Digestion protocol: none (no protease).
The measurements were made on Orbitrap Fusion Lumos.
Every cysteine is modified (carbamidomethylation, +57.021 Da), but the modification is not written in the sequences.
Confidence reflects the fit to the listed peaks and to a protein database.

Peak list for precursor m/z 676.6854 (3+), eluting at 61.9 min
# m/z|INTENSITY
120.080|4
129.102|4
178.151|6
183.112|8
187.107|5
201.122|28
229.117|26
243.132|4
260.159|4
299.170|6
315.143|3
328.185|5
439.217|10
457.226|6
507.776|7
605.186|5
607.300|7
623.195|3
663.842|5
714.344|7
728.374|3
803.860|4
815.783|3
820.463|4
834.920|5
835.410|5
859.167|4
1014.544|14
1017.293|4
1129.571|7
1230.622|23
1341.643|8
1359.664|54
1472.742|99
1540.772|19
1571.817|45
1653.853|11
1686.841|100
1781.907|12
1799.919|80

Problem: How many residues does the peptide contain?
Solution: Residue count: 17.

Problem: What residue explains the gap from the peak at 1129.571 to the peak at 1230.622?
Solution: Gap: 101.051 | Match: threonine (T) | Residue mass: 101.048

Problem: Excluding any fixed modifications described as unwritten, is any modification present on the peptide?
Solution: No.

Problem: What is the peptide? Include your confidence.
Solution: EVIDVLETDGHFREKLQ [very strong, 99%]

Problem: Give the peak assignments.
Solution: 1686.841 y14; 1472.742 y12; 1799.919 y15; 1359.664 y11; 1571.817 y13; 201.122 a2; 229.117 b2; 1230.622 y10; 1014.544 y8; 1781.907 y15-H2O; 439.217 b4-H2O; 1341.643 y11-H2O; 507.776 y8 2+; 607.300 y10-NH3 2+; 1129.571 y9; 457.226 b4; 834.920 y14-H2O 2+; 328.185 internal VID; 835.410 y14-NH3 2+; 243.132 y2-NH3; 120.080 F immonium; 820.463 y6; 260.159 y2

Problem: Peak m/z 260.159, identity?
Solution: What appears at m/z 260.159 is y2, namely the last 2 residues (LQ), charge 1+.